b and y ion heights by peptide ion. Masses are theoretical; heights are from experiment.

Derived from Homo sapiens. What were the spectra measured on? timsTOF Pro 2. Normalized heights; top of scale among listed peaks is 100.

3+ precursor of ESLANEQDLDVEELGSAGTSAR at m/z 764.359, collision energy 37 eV
BEGIN PEAKS
434.236 (76) = y(4)
491.257 (45) = y(5)
644.289 (85) = b(6)
706.348 (100) = y(8)
772.347 (52) = b(7)
END PEAKS

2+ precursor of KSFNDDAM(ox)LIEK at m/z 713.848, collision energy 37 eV
BEGIN PEAKS
276.155 (69) = y(2)
363.203 (40) = b(3)
389.239 (75) = y(3)
477.246 (21) = b(4)
502.324 (86) = y(4)
592.273 (49) = b(5)
649.359 (23) = y(5)
707.299 (57) = b(6)
720.396 (48) = y(6)
778.337 (100) = b(7)
835.423 (44) = y(7)
925.372 (32) = b(8)
950.450 (40) = y(8)
1038.456 (55) = b(9)
1064.493 (31) = y(9)
1151.540 (23) = b(10)
1211.561 (16) = y(10)
1280.583 (8) = b(11)
1298.593 (27) = y(11)
END PEAKS

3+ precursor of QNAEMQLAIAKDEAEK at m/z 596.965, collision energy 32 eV
BEGIN PEAKS
243.109 (74) = b(2)
314.146 (79) = b(3)
443.188 (65) = b(4)
574.229 (66) = b(5)
599.816 (100) = b(11)^2
608.333 (86) = y(11)^2
673.853 (95) = y(12)^2
738.374 (96) = y(13)^2
773.893 (86) = y(14)^2
830.914 (92) = y(15)^2
END PEAKS

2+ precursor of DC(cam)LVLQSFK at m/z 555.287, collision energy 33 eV
BEGIN PEAKS
276.065 (74) = b(2)
381.213 (66) = y(3)
389.149 (56) = b(3)
488.217 (43) = b(4)
509.272 (55) = y(4)
601.301 (29) = b(5)
622.356 (100) = y(5)
721.424 (86) = y(6)
834.508 (39) = y(7)
END PEAKS

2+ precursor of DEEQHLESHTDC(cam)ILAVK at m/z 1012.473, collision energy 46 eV
BEGIN PEAKS
543.386 (75) = y(5)
639.237 (52) = b(5)
703.417 (90) = y(6)
752.321 (100) = b(6)
818.444 (42) = y(7)
881.364 (77) = b(7)
968.396 (14) = b(8)
END PEAKS

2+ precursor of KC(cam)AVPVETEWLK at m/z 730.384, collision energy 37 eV
BEGIN PEAKS
260.197 (52) = y(2)
289.133 (13) = b(2)
360.170 (100) = b(3)
446.276 (43) = y(3)
459.238 (80) = b(4)
575.319 (42) = y(4)
676.366 (28) = y(5)
784.402 (35) = b(7)
885.450 (3) = b(8)
904.477 (28) = y(7)
1001.530 (39) = y(8)
1014.492 (46) = b(9)
1100.599 (32) = y(9)
1171.636 (33) = y(10)
1313.656 (18) = b(11)
1331.666 (12) = y(11)
END PEAKS

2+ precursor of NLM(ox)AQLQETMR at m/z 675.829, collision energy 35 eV
BEGIN PEAKS
306.159 (41) = y(2)
375.170 (49) = b(3)
407.207 (66) = y(3)
446.207 (60) = b(4)
574.265 (71) = b(5)
664.308 (64) = y(5)
687.349 (100) = b(6)
777.392 (28) = y(6)
905.451 (38) = y(7)
976.488 (35) = y(8)
1123.523 (34) = y(9)
END PEAKS

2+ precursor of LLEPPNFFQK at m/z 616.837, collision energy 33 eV
BEGIN PEAKS
227.175 (63) = b(2)
356.218 (94) = b(3)
422.240 (78) = y(3)
569.308 (66) = y(4)
683.351 (47) = y(5)
780.404 (50) = y(6)
811.435 (22) = b(7)
877.457 (100) = y(7)
958.503 (32) = b(8)
1006.499 (59) = y(8)
END PEAKS

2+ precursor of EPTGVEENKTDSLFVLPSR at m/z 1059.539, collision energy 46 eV
BEGIN PEAKS
484.240 (69) = b(5)
571.356 (100) = y(5)
918.541 (94) = y(8)
1033.568 (84) = y(9)
1134.615 (5) = y(10)
END PEAKS

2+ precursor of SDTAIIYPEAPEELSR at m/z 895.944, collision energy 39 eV
BEGIN PEAKS
304.114 (17) = b(3)
375.151 (62) = b(4)
488.235 (66) = b(5)
601.319 (74) = b(6)
633.320 (34) = y(5)
730.373 (21) = y(6)
764.383 (76) = b(7)
801.410 (49) = y(7)
861.435 (19) = b(8)
930.453 (16) = y(8)
1027.505 (100) = y(9)
1061.515 (21) = b(10)
1190.569 (25) = y(10)
1303.653 (4) = y(11)
END PEAKS

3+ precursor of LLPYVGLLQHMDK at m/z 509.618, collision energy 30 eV
BEGIN PEAKS
393.180 (35) = y(3)
442.737 (68) = y(7)^2
520.781 (100) = y(9)^2
530.239 (61) = y(4)
602.313 (64) = y(10)^2
650.840 (73) = y(11)^2
658.298 (48) = y(5)
771.382 (48) = y(6)
884.466 (35) = y(7)
941.487 (48) = y(8)
1040.556 (35) = y(9)
1203.619 (37) = y(10)
END PEAKS

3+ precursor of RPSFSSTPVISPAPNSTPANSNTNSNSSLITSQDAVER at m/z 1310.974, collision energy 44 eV
BEGIN PEAKS
717.353 (63) = y(6)
763.373 (62) = b(7)
804.385 (67) = y(7)
905.432 (43) = y(8)
947.987 (86) = b(19)^2
959.495 (46) = b(9)
1018.516 (62) = y(9)
1072.579 (100) = b(10)
1103.023 (38) = y(21)^2
1218.632 (16) = y(11)
1313.628 (50) = b(26)^2
1327.700 (49) = b(13)
1430.171 (30) = y(28)^2
1506.739 (60) = y(14)
END PEAKS